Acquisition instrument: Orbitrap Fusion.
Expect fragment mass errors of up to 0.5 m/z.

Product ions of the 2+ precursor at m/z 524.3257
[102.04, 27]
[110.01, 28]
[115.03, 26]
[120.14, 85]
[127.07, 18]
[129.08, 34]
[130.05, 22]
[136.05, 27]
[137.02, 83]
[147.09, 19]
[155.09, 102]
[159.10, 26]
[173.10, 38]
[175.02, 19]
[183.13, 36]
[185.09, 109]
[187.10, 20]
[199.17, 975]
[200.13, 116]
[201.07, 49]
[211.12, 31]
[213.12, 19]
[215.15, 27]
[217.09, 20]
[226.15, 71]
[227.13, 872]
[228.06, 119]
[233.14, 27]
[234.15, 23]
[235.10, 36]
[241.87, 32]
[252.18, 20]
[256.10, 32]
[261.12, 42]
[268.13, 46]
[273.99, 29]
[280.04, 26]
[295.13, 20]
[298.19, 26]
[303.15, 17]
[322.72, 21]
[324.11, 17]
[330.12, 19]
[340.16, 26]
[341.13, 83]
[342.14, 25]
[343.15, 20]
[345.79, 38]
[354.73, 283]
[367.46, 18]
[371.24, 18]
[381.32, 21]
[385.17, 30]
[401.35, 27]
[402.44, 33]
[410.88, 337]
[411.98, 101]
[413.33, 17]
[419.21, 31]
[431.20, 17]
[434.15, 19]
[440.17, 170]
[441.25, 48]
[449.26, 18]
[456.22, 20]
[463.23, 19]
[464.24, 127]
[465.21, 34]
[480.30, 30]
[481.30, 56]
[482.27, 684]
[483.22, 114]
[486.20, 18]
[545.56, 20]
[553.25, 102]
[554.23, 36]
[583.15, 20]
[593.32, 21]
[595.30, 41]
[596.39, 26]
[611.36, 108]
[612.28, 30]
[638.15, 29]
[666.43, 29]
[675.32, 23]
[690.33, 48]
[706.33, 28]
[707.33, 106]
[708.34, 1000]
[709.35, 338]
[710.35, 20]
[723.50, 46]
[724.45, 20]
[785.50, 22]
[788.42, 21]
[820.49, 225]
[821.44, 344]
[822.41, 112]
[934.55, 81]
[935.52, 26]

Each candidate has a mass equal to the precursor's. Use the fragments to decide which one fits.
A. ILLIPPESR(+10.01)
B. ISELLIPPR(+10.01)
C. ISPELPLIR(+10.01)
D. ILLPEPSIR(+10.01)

D

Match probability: 0.99
Peak assignments: 708.34 = y6, 199.17 = a2, 227.13 = b2, 482.27 = y4, 821.44 = y7, 709.35 = y6 M+1, 354.73 = y6++, 464.24 = y4-H2O, 483.22 = y4 M+1, 822.41 = y7 M+1, 185.09 = y1, 611.36 = y5, 934.55 = y8, 690.33 = y6-H2O, 419.21 = b4-H2O, 612.28 = y5 M+1, 385.17 = y3, 298.19 = y2, 340.16 = b3, 935.52 = y8 M+1, 593.32 = y5-H2O